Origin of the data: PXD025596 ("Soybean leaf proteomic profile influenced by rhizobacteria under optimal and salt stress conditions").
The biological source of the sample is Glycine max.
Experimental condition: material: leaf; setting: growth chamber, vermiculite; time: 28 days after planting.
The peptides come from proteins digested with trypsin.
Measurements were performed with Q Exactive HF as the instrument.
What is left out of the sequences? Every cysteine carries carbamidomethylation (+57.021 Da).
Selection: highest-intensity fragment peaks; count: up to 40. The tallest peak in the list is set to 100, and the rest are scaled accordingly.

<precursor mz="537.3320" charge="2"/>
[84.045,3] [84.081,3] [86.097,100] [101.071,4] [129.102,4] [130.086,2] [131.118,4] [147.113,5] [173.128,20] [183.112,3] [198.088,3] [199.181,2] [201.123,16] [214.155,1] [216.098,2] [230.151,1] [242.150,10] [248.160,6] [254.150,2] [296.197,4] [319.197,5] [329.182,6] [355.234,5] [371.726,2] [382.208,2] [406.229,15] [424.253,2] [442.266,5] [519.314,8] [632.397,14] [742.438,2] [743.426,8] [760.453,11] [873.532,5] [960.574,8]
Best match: ISIQLISATK
Conf.: confident
PTMs: none; Elemental formula: C48H88N12O15; Precursor mass error: +0.2 ppm; Matched intensity: 95%; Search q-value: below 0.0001; Stretches of unproven order: none
Annotated peaks: y1 (147.113), y2 (248.160), y3 (319.197), y4 (406.229), y5 (519.314), y6 (632.397), y7 (760.453), y8 (873.532), y9 (960.574), b2 (201.123), b4 (442.266), y1-H2O (129.102), y1-NH3 (130.086), y2-H2O (230.151), y7-H2O (742.438), y7-NH3 (743.426), y7-H2O 2+ (371.726), b2-H2O (183.112), b3-H2O (296.197), b4-H2O (424.253), a2 (173.128), int IQ-CO (214.155), int IQ (242.150), int SIQ (329.182), int IQL (355.234), Q-NH3 immonium (84.045), K-NH3 immonium (84.081), L/I immonium (86.097), Q immonium (101.071)